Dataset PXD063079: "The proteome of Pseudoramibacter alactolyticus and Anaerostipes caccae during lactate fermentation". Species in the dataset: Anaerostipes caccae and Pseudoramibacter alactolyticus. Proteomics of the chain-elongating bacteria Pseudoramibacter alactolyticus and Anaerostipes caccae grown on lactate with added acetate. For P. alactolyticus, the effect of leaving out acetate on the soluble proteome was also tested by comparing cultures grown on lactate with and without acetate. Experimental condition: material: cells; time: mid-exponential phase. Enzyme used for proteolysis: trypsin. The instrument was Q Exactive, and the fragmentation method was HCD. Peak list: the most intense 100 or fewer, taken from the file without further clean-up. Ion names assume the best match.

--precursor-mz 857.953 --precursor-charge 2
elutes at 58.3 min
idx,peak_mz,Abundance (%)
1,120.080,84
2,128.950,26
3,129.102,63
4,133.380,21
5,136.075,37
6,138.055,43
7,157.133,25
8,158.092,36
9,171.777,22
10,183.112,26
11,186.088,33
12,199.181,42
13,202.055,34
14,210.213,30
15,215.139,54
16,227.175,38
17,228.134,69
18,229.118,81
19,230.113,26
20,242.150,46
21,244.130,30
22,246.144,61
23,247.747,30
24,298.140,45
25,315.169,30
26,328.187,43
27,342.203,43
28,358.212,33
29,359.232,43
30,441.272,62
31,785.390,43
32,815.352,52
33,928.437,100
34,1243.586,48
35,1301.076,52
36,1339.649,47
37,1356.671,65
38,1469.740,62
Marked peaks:
| m/z | ion |
|---|---|
| 928.437 | b8 |
| 229.118 | y2-NH3 |
| 228.134 | y2-H2O |
| 1356.671 | b12 |
| 1469.740 | b13 |
| 246.144 | y2 |
| 815.352 | b7 |
| 1243.586 | b11 |
| 1339.649 | b12-NH3 |
| 342.203 | y3-NH3 |
| 359.232 | y3 |
Putative peptide: KEEENNALLDSLLQV, probability 90%
PTMs: none
Chemical formula: C73H123N19O28
Calculated monoisotopic mass: 1713.8785 Da
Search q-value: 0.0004
Organism: Anaerostipes caccae
Observed mass: 1713.891 Da